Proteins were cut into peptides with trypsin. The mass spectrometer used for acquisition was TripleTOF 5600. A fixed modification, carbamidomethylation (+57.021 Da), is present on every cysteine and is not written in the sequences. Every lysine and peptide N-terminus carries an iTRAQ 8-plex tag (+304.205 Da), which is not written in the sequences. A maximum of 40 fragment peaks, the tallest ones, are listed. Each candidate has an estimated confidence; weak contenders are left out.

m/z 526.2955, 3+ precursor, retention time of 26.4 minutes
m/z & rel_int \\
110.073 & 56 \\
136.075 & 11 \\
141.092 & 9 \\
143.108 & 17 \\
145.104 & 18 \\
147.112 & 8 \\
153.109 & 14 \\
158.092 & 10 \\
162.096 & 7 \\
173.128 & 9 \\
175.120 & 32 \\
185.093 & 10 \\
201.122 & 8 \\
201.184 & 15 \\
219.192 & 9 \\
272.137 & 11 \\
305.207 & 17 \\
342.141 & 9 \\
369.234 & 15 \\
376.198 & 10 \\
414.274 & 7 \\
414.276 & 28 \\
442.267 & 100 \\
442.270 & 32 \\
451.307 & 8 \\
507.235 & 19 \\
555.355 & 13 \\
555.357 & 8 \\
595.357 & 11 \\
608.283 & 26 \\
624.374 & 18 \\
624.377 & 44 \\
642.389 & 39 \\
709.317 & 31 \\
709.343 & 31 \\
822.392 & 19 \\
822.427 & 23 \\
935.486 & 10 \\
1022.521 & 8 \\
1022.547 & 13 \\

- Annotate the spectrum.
  - 110.073: Imm-H
- 158.092: y1-NH3
- 173.128: int LS-CO
- 175.120: y1
- 201.122: int LS
- 272.137: y2-NH3
- 369.234: b4-H2O^2
- 376.198: y3
- 414.276: a1
- 442.270: b1
- 507.235: y4
- 555.355: b2
- 608.283: y5
- 624.377: b3-H2O
- 642.389: b3
- 709.317: y6
- 822.427: y7
- 935.486: y8
- 1022.521: y9

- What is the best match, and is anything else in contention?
  HLSLLTTMSNR
Est. probability: 0.99

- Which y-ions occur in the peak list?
  y1, y3, y4, y5, y6, y7, y8 and y9.

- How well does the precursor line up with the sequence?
  The theoretical value, m/z 526.2976, yields a relative error of -4.0 ppm.

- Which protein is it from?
  Vitamin D-binding protein (GC, A0ABI7XRM3), residues 208 to 218.

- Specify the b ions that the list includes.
  b1, b2 and b3.